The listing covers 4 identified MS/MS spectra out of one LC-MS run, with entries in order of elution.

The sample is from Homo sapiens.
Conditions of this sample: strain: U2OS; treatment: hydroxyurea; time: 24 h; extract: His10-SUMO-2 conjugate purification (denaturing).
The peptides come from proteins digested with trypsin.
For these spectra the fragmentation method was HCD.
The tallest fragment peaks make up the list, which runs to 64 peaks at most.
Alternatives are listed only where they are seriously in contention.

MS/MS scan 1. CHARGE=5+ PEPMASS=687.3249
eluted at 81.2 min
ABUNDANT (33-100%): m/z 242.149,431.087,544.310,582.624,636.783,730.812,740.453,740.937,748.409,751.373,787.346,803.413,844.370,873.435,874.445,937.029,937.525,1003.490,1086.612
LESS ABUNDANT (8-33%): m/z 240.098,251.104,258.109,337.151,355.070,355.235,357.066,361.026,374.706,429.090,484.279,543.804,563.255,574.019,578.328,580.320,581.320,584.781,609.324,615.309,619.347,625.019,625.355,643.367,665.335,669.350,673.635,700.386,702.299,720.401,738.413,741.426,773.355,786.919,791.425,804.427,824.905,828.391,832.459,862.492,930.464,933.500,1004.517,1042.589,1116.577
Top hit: HHEM[+15.9949]PNREPAGMGLNPFGDSTHAAAAAAAAAAFK
Reliability: 85%
Alternative assignments: HHEMPNREPAGM[+15.9949]GLNPFGDSTHAAAAAAAAAAFK - 5%
Calculated mass: 3431.5888 Da
Taxon: Homo sapiens
What each peak is, assuming the first: 578.328 [y6], 720.401 [y8], 862.492 [y10], 933.500 [y11], 751.373 [y17++], 824.905 [y18++], 873.435 [y19++], 582.624 [y19+++], 930.464 [y20++], 636.783 [b11++], 702.299 [b12++], 730.812 [b13++], 787.346 [b14++], 844.370 [b15++], 563.255 [b15+++], 665.335 [int. PNREPA]

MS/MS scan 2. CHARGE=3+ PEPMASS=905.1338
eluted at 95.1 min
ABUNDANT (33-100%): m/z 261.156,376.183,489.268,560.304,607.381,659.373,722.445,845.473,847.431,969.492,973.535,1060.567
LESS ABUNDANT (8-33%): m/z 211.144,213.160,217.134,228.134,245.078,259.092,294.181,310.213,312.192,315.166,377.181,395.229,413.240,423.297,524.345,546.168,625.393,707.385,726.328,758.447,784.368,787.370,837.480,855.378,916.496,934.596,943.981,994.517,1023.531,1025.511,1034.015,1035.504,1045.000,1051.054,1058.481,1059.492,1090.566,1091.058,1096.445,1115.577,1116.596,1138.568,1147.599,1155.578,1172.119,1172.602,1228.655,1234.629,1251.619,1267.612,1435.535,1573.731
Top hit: VLPLTTPLVDGEDESSSGASVVAIDNK
Reliability: 99%
Alternative assignments: n/a
Calculated mass: 2712.3705 Da
Taxon: Homo sapiens
What each peak is: 261.156 [y2], 376.183 [y3], 489.268 [y4], 560.304 [y5], 659.373 [y6], 758.447 [y7], 845.473 [y8], 973.535 [y10], 1060.567 [y11], 1147.599 [y12], 1234.629 [y13], 1045.000 [y21++], 213.160 [b2], 310.213 [b3], 423.297 [b4], 524.345 [b5], 625.393 [b6], 722.445 [b7], 934.596 [b9], 607.381 [b6-H2O], 211.144 [int. LP], 245.078 [int. ED], 294.181 [int. PLT-H2O], 312.192 [int. PLT], 315.166 [int. GASV], 413.240 [int. PLTT]

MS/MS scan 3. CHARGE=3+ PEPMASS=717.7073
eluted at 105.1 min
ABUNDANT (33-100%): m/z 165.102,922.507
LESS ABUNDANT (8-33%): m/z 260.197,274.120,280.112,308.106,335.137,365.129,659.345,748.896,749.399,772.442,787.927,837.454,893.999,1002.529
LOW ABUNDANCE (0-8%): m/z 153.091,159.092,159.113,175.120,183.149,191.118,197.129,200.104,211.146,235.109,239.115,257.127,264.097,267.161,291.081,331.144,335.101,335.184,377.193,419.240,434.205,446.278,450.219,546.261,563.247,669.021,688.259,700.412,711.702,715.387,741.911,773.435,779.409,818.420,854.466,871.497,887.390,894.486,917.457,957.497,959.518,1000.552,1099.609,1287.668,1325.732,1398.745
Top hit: FC[+57.0215]GLVFRGPLSVQEDWIK
Reliability: 99%
Alternative assignments: n/a
Calculated mass: 2150.0983 Da
Taxon: Homo sapiens
What each peak is: 260.197 [y2], 446.278 [y3], 818.420 [y6], 917.457 [y7], 787.927 [y13++], 837.454 [y14++], 893.999 [y15++], 922.507 [y16++], 1002.529 [y17++], 308.106 [b2], 365.129 [b3], 779.409 [y13-NH3++], 280.112 [a2], 711.702 [precursor-H2O+++], 183.149 [int. PL-CO], 211.146 [int. PL], 331.144 [int. C[+57.0215]GL], 159.092 [immonium W]

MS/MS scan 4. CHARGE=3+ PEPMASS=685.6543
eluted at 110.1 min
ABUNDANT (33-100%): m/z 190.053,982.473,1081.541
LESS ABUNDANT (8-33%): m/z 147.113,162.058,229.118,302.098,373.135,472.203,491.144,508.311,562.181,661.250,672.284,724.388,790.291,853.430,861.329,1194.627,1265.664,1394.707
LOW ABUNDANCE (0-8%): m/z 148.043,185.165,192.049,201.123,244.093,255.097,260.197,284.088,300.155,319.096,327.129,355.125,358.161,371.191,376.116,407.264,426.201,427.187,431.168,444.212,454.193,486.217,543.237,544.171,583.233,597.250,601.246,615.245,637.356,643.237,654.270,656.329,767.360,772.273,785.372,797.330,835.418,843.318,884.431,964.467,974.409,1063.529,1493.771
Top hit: [+42.0106]-M[+15.9949]EGDAVEAIVEESETFIK
Reliability: 99%
Alternative assignments: n/a
Calculated mass: 2053.9402 Da
Taxon: Homo sapiens
What each peak is: 147.113 [y1], 260.197 [y2], 407.264 [y3], 508.311 [y4], 637.356 [y5], 724.388 [y6], 853.430 [y7], 982.473 [y8], 1081.541 [y9], 1194.627 [y10], 1265.664 [y11], 1394.707 [y12], 1493.771 [y13], 190.053 [b1], 319.096 [b2], 376.116 [b3], 491.144 [b4], 562.181 [b5], 661.250 [b6], 790.291 [b7], 861.329 [b8], 974.409 [b9], 835.418 [y7-H2O], 964.467 [y8-H2O], 1063.529 [y9-H2O], 255.097 [b2-CH4SO], 544.171 [b5-H2O], 597.250 [b6-CH4SO], 643.237 [b6-H2O], 797.330 [b8-CH4SO], 843.318 [b8-H2O], 162.058 [a1], 201.123 [int. VE-CO], 229.118 [int. VE], 244.093 [int. GDA], 284.088 [int. EGD-H2O], 300.155 [int. AVE], 302.098 [int. EGD], 358.161 [int. VEE], 371.191 [int. AVEA], 373.135 [int. EGDA]